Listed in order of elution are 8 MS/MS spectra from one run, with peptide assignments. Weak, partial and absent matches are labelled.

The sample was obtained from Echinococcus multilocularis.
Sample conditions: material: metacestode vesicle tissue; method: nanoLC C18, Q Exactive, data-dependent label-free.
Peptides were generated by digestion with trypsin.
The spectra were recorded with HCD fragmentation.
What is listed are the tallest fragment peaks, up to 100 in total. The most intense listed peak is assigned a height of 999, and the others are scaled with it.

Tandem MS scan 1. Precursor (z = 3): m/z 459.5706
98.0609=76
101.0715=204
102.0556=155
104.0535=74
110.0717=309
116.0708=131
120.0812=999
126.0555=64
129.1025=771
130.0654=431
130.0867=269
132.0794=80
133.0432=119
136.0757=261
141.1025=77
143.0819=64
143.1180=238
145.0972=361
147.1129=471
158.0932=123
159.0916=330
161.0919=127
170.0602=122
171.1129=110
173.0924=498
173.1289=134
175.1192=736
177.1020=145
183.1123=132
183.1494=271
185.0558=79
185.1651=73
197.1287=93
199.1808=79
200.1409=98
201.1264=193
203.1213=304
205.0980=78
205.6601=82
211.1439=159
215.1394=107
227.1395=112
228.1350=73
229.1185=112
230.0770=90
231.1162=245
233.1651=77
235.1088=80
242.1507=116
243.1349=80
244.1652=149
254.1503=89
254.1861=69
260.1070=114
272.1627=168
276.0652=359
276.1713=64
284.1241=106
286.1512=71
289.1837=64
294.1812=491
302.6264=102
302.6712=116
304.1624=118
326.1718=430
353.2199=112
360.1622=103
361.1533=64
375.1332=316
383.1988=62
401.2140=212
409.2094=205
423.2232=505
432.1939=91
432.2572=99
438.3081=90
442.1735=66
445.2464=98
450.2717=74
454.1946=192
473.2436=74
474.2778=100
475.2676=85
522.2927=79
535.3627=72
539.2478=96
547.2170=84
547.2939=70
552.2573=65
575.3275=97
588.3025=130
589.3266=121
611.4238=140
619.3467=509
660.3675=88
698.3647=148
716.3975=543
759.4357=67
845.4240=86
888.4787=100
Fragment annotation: y1 +K (147.1129), y2 +F (294.1812), y3 +D (409.2094), y4 +I (522.2927), y5 +P (619.3467), y6 +P (716.3975), b2 +TA (173.0924), b3 +V (272.1627), b4 +C(+57.02) (432.1939), b5 +D (547.2170), y1-H2O (129.1025), y1-NH3 (130.0867), y2-H2O (276.1713), b3-H2O (254.1503), a2 (145.0972), a3 (244.1652), internal DIP (326.1718), internal VC(+57.02)D (375.1332), internal DIPP (423.2232), internal PIDF (473.2436), Imm-F (120.0812), Imm-C(cam) (133.0432)
Rank 1: TAVC(+57.02)DIPPIDFK selected as M+1 [0.99]

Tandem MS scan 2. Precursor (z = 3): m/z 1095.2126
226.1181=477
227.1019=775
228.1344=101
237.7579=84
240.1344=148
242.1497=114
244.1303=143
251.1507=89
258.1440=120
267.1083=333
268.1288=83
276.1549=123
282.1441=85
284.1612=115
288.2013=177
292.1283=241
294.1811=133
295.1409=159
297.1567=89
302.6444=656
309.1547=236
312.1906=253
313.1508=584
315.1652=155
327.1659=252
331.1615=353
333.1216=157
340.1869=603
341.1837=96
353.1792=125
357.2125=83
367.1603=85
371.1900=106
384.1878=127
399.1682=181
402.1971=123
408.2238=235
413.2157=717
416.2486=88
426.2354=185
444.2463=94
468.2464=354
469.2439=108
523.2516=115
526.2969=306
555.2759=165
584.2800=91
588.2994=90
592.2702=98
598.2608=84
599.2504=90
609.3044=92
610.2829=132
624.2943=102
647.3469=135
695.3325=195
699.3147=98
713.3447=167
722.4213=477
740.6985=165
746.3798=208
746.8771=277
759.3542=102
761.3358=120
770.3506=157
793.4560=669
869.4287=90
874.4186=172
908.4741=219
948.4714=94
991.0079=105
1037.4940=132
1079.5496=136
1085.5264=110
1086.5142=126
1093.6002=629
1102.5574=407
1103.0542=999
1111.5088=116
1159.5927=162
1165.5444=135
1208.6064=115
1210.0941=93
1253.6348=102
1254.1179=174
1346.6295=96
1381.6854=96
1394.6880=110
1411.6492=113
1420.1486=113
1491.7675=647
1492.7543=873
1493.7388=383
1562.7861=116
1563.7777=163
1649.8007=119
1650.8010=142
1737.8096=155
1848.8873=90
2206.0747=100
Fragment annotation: y2 +EK (276.1549), y3 +H (413.2157), y4 +I (526.2969), y6 +PV (722.4213), y7 +A (793.4560), y8 +D (908.4741), y10 +GK (1093.6002), y11 +D (1208.6064), y12 +W (1394.6880), y13 +P (1491.7675), y13^2 (746.3798), y14 +A (1562.7861), y15 +S (1649.8007), y20^2 (1102.5574), b3 +GSV (244.1303), b4 +S (331.1615), b5 +L (444.2463), y2-H2O (258.1440), b3-H2O (226.1181), b4-H2O (313.1508), b5-H2O (426.2354), a5 (416.2486), internal TLP-H2O (294.1811), internal SLN-H2O (297.1567), internal TLP (312.1906), internal SLN (315.1652), internal NSM (333.1216), internal LPE (340.1869), internal EIQ-H2O (353.1792), internal EIQ (371.1900), internal PWD (399.1682), internal SLNS (402.1971), internal PEIQ (468.2464), internal PEIQS (555.2759), internal PWDGK (584.2800), y13^2 13C (746.8771), y20^2 13C (1103.0542), y14 13C (1563.7777), y15 13C (1650.8010)
Rank 1: GSVSLNSMSTLPEIQSSAPWDGKDAPVIHEK selected as M+3 [0.60]; alternatively GSVSLNSMSTLPEIQ(+0.98)SSAPWDGKDAPVIHEK selected as M+2 [0.30]; alternatively GSVSLN(+0.98)SMSTLPEIQSSAPWDGKDAPVIHEK selected as M+2 [0.05]
The extra dalton could be deamidation or an isotope peak.

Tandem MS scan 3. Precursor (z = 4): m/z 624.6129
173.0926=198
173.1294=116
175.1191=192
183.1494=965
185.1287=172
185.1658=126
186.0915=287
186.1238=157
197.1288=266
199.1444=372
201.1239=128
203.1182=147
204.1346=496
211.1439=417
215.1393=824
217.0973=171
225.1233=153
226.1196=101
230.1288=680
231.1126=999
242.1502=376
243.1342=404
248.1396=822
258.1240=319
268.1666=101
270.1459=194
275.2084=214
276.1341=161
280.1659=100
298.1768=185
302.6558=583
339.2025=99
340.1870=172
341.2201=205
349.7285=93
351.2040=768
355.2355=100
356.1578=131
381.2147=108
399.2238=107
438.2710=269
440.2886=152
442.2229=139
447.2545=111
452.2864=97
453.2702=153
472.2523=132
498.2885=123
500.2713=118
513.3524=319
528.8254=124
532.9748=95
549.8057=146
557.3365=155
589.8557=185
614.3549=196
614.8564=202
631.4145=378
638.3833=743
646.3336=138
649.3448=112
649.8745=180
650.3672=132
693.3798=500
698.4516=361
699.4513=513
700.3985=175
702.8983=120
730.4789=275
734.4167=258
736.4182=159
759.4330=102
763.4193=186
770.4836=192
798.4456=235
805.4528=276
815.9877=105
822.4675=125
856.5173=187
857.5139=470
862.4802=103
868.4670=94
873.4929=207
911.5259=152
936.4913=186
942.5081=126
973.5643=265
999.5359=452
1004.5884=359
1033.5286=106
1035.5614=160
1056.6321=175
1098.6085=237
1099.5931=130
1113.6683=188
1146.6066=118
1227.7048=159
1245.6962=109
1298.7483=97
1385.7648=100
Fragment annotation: y2 +KK (275.2084), y6 (631.4145), y6^3 (211.1439), y7 +V (730.4789), y10 +PTQ (1056.6321), y10^2 (528.8254), y11 +G (1113.6683), y11^2 (557.3365), y12 +N (1227.7048), y12^2 (614.3549), y13 +A (1298.7483), y13^2 (649.8745), y14^2 +T (700.3985), b2 +VV (199.1444), b4 +LQ (440.2886), b9 (911.5259), y18-H2O^2 (862.4802), b7-NH3 (736.4182), b8-H2O (822.4675), y12^2 13C (614.8564)
Rank 1: VVLQLAESALATANGPTQVAATLKK selected as M+1 [0.90]

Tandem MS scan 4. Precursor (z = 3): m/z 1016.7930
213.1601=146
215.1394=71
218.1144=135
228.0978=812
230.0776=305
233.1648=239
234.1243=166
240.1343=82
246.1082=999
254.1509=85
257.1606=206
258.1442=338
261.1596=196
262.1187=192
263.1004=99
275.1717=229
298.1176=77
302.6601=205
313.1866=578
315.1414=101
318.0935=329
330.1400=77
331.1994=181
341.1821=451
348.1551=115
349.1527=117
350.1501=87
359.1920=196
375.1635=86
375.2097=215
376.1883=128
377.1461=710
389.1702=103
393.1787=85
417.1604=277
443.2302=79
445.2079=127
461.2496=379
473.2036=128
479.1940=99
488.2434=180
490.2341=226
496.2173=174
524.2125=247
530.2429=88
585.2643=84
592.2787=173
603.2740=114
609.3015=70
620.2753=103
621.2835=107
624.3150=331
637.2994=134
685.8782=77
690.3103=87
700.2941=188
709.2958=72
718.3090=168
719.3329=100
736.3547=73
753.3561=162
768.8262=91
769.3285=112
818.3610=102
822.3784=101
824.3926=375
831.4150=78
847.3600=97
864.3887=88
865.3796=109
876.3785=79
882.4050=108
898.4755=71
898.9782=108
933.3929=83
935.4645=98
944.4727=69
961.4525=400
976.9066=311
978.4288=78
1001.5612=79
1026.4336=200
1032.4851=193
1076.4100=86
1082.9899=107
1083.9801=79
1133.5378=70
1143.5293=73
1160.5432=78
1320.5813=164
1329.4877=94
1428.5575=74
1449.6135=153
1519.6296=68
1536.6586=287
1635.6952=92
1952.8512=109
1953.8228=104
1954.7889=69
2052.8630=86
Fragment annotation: y2 +QK (275.1717), y3 +W (461.2496), y4 +Y (624.3150), y5 +E (753.3561), y6 +A (824.3926), y7 +H (961.4525), y8 +A (1032.4851), y9 +Q (1160.5432), y10 +C(+57.02) (1320.5813), y11 +E (1449.6135), y12 +S (1536.6586), y12^2 (768.8262), y13 +V (1635.6952), y13^2 (818.3610), y15^2 +DD (933.3929), y16^2 +S (976.9066), y17^2 +V (1026.4336), y18^2 +I (1082.9899), b3 +SGT (246.1082), b4 +I (359.1920), b6 +FD (621.2835), b8 +NF (882.4050), y2-H2O (257.1606), y2-NH3 (258.1442), y9-NH3 (1143.5293), y12-NH3 (1519.6296), b3-H2O (228.0978), b4-H2O (341.1821), b5-H2O (488.2434), b6-H2O (603.2740), b7-NH3 (718.3090), b8-H2O (864.3887), b8-NH3 (865.3796), a3 (218.1144), a4 (331.1994), internal IV (213.1601), internal TI (215.1394), internal DN (230.0776), internal IF-CO (233.1648), internal NF-CO (234.1243), internal IF (261.1596), internal NF (262.1187), internal FD (263.1004), internal SDD (318.0935), internal YW (350.1501), internal IFD (376.1883), internal FDN (377.1461), internal VSDD (417.1604), internal EYW (479.1940), internal FDNF (524.2125), y12^2 13C (769.3285)
Rank 1: SGTIFDNFIVSDDVSEC(+57.02)QAHAEYWQK selected as M+2 [0.99]

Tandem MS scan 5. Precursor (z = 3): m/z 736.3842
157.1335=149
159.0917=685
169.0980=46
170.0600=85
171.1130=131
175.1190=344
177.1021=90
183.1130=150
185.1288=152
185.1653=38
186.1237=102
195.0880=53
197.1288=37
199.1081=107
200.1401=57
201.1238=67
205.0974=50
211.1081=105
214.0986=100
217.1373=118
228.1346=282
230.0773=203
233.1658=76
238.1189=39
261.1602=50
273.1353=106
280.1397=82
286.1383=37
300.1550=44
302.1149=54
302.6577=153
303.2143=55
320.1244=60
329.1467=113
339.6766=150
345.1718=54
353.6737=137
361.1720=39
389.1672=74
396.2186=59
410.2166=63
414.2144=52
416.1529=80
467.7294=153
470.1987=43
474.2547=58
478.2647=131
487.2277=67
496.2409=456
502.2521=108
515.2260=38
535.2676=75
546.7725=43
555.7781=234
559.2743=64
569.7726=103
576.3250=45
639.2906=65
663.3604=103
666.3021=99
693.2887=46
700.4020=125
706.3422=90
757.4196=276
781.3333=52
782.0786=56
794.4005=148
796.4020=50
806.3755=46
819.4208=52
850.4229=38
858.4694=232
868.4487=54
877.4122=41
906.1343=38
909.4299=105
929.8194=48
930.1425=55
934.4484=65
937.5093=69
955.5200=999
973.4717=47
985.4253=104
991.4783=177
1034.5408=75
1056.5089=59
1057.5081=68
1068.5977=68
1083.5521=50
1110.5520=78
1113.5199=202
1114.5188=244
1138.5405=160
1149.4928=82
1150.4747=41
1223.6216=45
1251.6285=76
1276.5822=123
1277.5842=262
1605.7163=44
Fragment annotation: y1 +R (175.1190), y6 (700.4020), y7 +G (757.4196), y8 +T (858.4694), y9 +P (955.5200), y9^2 (478.2647), y10 +L (1068.5977), b2 +HG (195.0880), b4 +GH (389.1672), b5 +I (502.2521), b6 +G (559.2743), b6^2 (280.1397), b7 +F (706.3422), b7^2 (353.6737), b8 +L (819.4208), b8^2 (410.2166), b9 +D (934.4484), b9^2 (467.7294), b10 +G (991.4783), b10^2 (496.2409), b11 +F (1138.5405), b11^2 (569.7726), b12 +L (1251.6285), y9-H2O (937.5093), b10-H2O (973.4717), a4 (361.1720), a5 (474.2547), a11 (1110.5520), internal LDG (286.1383), internal DGF (320.1244)
Rank 1: HGGHIGFLDGFLPTGPSLLDR selected as M+1 [0.99]

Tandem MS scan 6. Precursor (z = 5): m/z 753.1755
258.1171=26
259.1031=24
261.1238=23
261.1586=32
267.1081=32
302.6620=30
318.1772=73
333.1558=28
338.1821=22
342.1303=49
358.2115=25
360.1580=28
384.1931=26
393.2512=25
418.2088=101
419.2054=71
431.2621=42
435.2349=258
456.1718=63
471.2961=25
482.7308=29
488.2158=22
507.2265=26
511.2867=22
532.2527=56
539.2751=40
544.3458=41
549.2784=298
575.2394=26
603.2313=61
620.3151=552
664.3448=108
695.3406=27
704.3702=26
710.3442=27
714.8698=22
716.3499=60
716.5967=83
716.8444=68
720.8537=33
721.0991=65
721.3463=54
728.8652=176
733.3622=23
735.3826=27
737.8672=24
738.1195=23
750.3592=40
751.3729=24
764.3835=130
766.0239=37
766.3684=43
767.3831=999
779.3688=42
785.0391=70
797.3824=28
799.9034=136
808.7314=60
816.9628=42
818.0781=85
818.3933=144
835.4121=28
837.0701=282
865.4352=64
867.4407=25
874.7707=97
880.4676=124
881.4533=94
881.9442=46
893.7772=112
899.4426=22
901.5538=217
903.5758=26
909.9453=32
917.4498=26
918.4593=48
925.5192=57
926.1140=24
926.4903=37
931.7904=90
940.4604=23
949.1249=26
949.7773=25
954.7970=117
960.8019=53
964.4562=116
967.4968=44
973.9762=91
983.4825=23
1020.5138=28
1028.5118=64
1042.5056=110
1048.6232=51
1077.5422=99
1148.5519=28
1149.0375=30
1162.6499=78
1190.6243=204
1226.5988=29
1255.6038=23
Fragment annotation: y2 +YR (338.1821), y3 +P (435.2349), y4 +N (549.2784), y5 +A (620.3151), y6 +F (767.3831), y6^2 (384.1931), y7 +L (880.4676), y8 +S (967.4968), y20^3 (721.3463), b3 +RFD (419.2054), b6 +ALT (704.3702), b7 +M (835.4121), b7^2 (418.2088), b8 +E (964.4562), b8^2 (482.7308), b9 +L (1077.5422), b9^2 (539.2751), b10 +L (1190.6243), b11^2 +H (664.3448), b12^2 +E (728.8652), b13^2 +A (764.3835), b14^2 +A (799.9034), b16^2 +YG (909.9453), b17^2 +Q (973.9762), b18^2 +H (1042.5056), b18^3 (695.3406), b20^2 +PD (1148.5519), b20^3 (766.0239), b21^3 +G (785.0391), b22^2 +V (1226.5988), b23^3 +G (837.0701), b24^3 +L (874.7707), b25^3 +G (893.7772), b26^3 +N (931.7904), b27^3 +S (960.8019), y4-NH3 (532.2527), y6-NH3 (750.3592), b7-NH3 (818.3933), internal GNS (259.1031), internal PY (261.1238), internal LF (261.1586), internal HE (267.1081), internal FAN (333.1558)
Rank 1: RFDALTMELLHEAAYGQHPDGVGLGNSLFANPYR selected as M+2 [0.98]

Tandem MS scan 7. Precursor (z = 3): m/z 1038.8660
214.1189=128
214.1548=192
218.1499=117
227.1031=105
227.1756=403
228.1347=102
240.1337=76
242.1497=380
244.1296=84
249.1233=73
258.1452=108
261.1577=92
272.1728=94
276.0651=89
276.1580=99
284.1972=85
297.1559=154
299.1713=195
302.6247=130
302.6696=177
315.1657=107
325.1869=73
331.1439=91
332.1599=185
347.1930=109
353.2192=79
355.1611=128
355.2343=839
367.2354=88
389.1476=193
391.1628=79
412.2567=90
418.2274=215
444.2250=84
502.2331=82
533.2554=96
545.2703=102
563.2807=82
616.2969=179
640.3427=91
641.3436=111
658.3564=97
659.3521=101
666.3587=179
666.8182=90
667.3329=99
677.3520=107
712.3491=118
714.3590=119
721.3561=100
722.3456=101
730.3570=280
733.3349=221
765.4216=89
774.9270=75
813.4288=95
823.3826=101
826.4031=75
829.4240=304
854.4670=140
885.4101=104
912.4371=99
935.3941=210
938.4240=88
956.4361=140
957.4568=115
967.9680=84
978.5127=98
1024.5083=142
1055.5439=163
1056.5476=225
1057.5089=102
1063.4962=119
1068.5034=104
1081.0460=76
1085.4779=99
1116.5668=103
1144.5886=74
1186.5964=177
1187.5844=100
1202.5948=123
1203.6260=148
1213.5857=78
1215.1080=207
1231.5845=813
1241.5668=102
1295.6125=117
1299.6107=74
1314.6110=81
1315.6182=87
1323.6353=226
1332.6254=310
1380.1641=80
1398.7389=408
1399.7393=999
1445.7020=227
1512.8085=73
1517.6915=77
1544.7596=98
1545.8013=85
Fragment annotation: y2 +EK (276.1580), y3 +A (347.1930), y4 +A (418.2274), y5 +D (533.2554), y7 +AE (733.3349), y9 +SD (935.3941), y10 +K (1063.4962), y12 +PA (1231.5845), y12^2 (616.2969), y13 +T (1332.6254), y13^2 (666.8182), y14 +L (1445.7020), y15 +V (1544.7596), y18^2 +NEF (967.9680), y19^2 +L (1024.5083), y20^2 +L (1081.0460), y22^2 +PN (1186.5964), y23^2 +G (1215.1080), y25^2 +GC(+57.02) (1323.6353), y26^2 +L (1380.1641), b2 +LL (227.1756), b3 +Q (355.2343), y2-H2O (258.1452), y12-H2O (1213.5857), y13-H2O (1314.6110), y13-NH3 (1315.6182), y14-H2O^2 (714.3590), internal QLG (299.1713), internal PNL (325.1869), internal LGC(+57.02) (331.1439), internal NEF (391.1628), internal LQLG (412.2567)
Rank 1: LLQLGC(+57.02)GPNLLNEFVLTPAKSDAEDAAEK selected as M+1 [0.99]

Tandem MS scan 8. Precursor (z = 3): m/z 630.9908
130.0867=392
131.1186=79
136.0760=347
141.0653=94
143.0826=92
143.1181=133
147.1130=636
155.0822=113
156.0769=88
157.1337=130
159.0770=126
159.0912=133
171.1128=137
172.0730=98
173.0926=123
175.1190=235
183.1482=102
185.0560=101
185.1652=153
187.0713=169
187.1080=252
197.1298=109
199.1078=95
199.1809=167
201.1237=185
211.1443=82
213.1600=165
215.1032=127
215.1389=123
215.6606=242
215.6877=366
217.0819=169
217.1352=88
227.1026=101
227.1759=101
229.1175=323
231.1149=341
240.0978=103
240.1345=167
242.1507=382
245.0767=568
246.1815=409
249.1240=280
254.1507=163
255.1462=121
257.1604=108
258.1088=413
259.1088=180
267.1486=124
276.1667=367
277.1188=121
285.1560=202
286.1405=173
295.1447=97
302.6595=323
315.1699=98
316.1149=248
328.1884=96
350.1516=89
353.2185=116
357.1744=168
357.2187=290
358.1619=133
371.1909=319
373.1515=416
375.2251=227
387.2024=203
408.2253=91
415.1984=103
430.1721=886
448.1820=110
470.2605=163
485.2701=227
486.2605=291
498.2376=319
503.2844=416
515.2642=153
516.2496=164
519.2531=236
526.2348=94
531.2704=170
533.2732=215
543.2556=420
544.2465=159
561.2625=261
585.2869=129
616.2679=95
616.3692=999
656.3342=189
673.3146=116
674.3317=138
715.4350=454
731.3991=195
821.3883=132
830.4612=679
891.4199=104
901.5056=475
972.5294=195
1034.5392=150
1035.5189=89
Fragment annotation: y1 +K (147.1130), y2 +V (246.1815), y3 +E (375.2251), y4 +Q (503.2844), y5 +L (616.3692), y6 +V (715.4350), y7 +D (830.4612), y8 +A (901.5056), y9 +A (972.5294), b2 +EF (277.1188), b4 +NG (448.1820), b5 +L (561.2625), y1-NH3 (130.0867), y3-H2O (357.2187), y4-H2O (485.2701), y4-NH3 (486.2605), b2-H2O (259.1088), b3-H2O (373.1515), b4-H2O (430.1721), b5-H2O (543.2556), b5-NH3 (544.2465), b6-H2O (656.3342), a2 (249.1240), a5 (533.2732), internal AAD (258.1088), internal NGL (285.1560), internal ADV (286.1405), internal DEA (316.1149), internal DVL (328.1884), internal QEV (357.1744), internal IDE (358.1619), internal LQE (371.1909), internal VLQE (470.2605)
Rank 1: EFNGLIDEAADVLQEVK selected as M+1 [0.99]